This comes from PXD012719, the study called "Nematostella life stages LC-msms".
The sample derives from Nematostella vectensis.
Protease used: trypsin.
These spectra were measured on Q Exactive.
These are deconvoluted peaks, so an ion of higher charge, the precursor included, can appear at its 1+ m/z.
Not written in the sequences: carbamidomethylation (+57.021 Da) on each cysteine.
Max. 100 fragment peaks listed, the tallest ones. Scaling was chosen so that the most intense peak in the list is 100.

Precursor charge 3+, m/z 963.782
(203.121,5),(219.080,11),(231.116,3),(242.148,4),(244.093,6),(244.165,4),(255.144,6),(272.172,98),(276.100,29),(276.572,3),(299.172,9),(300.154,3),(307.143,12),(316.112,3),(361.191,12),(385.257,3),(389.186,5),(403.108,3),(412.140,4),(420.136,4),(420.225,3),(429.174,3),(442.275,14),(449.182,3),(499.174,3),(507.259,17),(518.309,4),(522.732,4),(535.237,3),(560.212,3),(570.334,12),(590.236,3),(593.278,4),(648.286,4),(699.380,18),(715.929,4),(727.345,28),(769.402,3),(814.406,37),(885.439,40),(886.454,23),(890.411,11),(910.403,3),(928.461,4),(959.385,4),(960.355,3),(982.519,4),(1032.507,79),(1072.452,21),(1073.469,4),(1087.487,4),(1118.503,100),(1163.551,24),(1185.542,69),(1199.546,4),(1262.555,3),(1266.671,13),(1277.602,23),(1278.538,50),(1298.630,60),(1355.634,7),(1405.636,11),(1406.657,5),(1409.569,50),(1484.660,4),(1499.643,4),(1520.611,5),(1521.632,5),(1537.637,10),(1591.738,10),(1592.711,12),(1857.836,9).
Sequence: VMTESNHCLLIGEGANMFADEQGIPR
P(correct): 99%
Modified residues: only the fixed ones
Share of listed intensity explained: 55%
Bond coverage: 17 of 25
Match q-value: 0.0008
Stretches of unproven order: V1-M2, T3-C8, G14-A15, P25-R26
Assignments: y2 = 272.172; y3 = 385.257; y4 = 442.275; y5 = 570.334; y6 = 699.380; y7 = 814.406; y8 = 885.439; y9 = 1032.507; y10 = 1163.551; y11 = 1277.602; y13 = 1405.636; y15 = 1591.738; b2 = 231.116; b8 = 959.385; b9 = 1072.452; b10 = 1185.542; b10^2+ = 593.278; b11 = 1298.630; b12 = 1355.634; b13 = 1484.660; b17 = 1857.836; y2-17 = 255.144; b20-17^2+ = 1087.487; a2 = 203.121; internal GEG = 244.093; internal QGI = 299.172; internal IGE = 300.154; internal ADE = 316.112; internal NHC = 412.140; internal SNHC = 499.174